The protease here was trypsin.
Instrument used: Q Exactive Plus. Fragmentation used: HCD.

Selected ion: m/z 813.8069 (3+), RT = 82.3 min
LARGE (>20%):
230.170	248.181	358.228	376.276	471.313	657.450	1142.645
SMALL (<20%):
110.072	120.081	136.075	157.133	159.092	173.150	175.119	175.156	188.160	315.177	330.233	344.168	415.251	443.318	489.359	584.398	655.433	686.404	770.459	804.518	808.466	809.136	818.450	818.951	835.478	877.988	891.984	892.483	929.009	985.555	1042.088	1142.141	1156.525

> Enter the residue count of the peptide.
Its length is 15 residues.

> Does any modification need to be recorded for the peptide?
Yes. What should be reported: a TMT 6/10/11-plex tag on the N-terminus, carbamidomethylation on C8, a TMT 6/10/11-plex tag on K10 and a TMT 6/10/11-plex tag on K15.

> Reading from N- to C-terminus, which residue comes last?
Residue: lysine (K).

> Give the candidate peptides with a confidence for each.
[TMT6plex]-QLLADFSC[Carbamidomethyl]NK[TMT6plex]FPAIK[TMT6plex] [0.99]

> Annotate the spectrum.
y(1) (376.276); y(2) (489.359); y(4) (657.450); y(5) (804.518); y(10)^2+ (835.478); b(1) (358.228); b(2) (471.313); b(3) (584.398); b(4) (655.433); b(5) (770.459); b(10)^2+ (818.450); b(11)^2+ (891.984); a(1) (330.233); a(2) (443.318); imm. F (120.081); tag ion (230.170); b(10)^2+ isotope (818.951); b(11)^2+ isotope (892.483)